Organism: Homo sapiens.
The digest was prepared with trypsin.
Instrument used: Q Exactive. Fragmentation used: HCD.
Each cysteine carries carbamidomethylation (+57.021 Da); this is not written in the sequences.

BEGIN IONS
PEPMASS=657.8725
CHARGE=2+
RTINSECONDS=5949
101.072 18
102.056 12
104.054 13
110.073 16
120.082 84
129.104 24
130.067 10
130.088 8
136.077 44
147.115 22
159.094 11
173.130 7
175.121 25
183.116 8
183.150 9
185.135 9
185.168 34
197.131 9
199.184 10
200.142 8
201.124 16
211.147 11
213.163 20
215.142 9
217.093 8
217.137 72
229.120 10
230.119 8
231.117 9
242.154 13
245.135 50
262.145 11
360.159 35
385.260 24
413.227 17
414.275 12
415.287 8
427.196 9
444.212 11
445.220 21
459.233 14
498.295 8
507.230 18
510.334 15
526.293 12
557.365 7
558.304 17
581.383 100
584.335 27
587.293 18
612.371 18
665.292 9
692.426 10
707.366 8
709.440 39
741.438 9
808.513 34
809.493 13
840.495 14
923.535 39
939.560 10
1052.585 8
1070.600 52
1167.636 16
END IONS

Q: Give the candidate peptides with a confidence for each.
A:
  FPFDVQPVPLR: 99%

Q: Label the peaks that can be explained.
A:
* 581.383 = y5
* 120.082 = immonium F
* 217.137 = a2
* 1070.600 = y9
* 245.135 = b2
* 709.440 = y6
* 923.535 = y8
* 360.159 = internal PFD
* 808.513 = y7
* 584.335 = y10^2+
* 175.121 = y1
* 385.260 = y3
* 101.072 = immonium Q
* 507.230 = b4
* 211.147 = internal PL
* 692.426 = y6-NH3
* 183.150 = internal PL-CO
* 197.131 = internal PV
* 1052.585 = y9-H2O

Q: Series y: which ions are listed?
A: y1, y3, y5, y6, y7, y8, y9 and y10.

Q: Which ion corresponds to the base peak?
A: Assignment for m/z 581.383: y5, i.e. the last 5 residues (PVPLR), charge 1+.